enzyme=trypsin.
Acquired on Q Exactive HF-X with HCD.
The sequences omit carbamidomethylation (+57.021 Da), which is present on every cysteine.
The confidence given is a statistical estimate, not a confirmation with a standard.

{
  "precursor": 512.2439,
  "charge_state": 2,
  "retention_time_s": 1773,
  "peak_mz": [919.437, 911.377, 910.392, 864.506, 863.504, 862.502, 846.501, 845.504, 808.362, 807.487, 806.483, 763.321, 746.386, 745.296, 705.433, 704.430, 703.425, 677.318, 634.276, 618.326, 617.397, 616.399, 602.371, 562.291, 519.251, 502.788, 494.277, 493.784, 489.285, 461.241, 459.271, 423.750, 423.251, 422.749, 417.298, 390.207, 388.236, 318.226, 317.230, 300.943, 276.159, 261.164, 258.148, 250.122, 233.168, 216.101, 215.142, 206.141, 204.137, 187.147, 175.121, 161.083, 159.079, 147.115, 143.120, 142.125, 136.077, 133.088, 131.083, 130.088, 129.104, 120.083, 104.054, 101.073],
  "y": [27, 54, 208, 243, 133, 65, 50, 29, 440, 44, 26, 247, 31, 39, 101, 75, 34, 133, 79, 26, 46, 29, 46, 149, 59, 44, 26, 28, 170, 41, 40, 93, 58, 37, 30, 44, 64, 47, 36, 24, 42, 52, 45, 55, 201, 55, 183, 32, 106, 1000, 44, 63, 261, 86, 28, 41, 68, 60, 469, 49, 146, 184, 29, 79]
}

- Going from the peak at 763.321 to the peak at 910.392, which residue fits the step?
  With a residue mass of 147.068, phenylalanine (F) matches the gap of 147.071.

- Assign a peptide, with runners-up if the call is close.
  IFEDENEK, 99%

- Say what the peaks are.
  immonium F: 120.083
y1-H2O: 129.104
y1-NH3: 130.088
y1: 147.115
a2: 233.168
y2-H2O: 258.148
b2: 261.164
y2: 276.159
b3: 390.207
y4: 519.251
b5: 634.276
y6: 763.321
y7: 910.392
Apparently also in the isolation window: TIMDTGGAEK [z=2] - b2 215.142, y5 461.241, y6 562.291, y7 677.318, y8 808.362